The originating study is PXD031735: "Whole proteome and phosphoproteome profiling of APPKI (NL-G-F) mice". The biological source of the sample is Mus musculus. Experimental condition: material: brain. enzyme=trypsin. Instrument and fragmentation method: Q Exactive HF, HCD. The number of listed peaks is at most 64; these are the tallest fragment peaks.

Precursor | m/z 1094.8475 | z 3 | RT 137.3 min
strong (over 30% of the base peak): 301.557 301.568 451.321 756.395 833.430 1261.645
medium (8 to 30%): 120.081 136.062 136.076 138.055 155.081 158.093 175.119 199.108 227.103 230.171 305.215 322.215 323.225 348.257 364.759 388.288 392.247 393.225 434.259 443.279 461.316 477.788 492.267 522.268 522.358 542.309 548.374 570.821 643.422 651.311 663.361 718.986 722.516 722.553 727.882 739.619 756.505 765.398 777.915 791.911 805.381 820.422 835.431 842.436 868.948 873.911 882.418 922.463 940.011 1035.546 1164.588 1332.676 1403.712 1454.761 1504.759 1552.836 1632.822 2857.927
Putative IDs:
1. [+304.2071]-RLS[+79.9663]LES[+79.9663]EGANEGATAAPELSALEEAFR - near certain
PTMs: a TMTpro tag on the N-terminus, phosphorylation on S3 and phosphorylation on S6
Formula: C127[13C]7H219N35[15N]2O54P2
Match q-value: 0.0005
Neutral mass: 3281.521 Da
Order not shown by the fragments: L2-E5, S6-E11, G12-A13, A21-L22, A25-F26
Fragment assignments:
* 1261.645 = y11+
* 1035.546 = y9+
* 922.463 = y8+
* 1332.676 = y12+
* 305.215 = intact tag
* 1504.759 = y14+
* 643.422 = b3-H3PO4+
* 522.268 = y4+
* 1403.712 = y13+
* 175.119 = y1+
* 756.505 = b4-H3PO4+
* 492.267 = b5++
* 443.279 = b5-H3PO4++
* 120.081 = F immonium
* 322.215 = b3-H3PO4++
* 651.311 = y5+
* 805.381 = b12-H3PO4++
* 393.225 = y3+
* 835.431 = y7+
* 461.316 = b1+
* 1164.588 = y10+
* 1632.822 = y16+
* 158.093 = y1-NH3+